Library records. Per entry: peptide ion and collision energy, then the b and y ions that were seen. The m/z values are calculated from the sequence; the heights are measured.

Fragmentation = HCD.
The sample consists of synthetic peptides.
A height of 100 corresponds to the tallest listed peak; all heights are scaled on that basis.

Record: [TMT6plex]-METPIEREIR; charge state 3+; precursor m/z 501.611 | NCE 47
175.119	84	y1
287.177	14	y4^2
288.203	72	y2
351.698	3	y5^2
361.211	48	b1
417.246	15	y3
456.767	10	y7^2
490.253	100	b2
507.291	7	y8^2
543.794	7	b7^2
571.812	2	y9^2
591.301	75	b3
608.316	10	b8^2
801.438	4	b5
930.480	2	b6

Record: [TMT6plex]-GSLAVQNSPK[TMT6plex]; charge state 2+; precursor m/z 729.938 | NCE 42
287.192	18	b1
374.224	43	b2
376.276	48	y1
473.328	95	y2
487.308	61	b3
558.345	100	b4
560.361	27	y3
657.413	38	b5
785.472	41	b6
802.462	20	y5
899.515	28	b7
901.530	9	y6
972.568	13	y7
986.547	14	b8

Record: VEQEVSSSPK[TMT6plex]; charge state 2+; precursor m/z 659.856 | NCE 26
229.118	8	b2
357.177	23	b3
376.276	5	y1
473.328	70	y2
486.219	31	b4
545.801	14	y8^2
560.361	27	y3
585.288	27	b5
610.322	2	y9^2
647.393	34	y4
672.320	5	b6
734.425	100	y5
759.352	3	b7
833.493	26	y6
846.384	6	b8
962.536	13	y7
1090.594	2	y8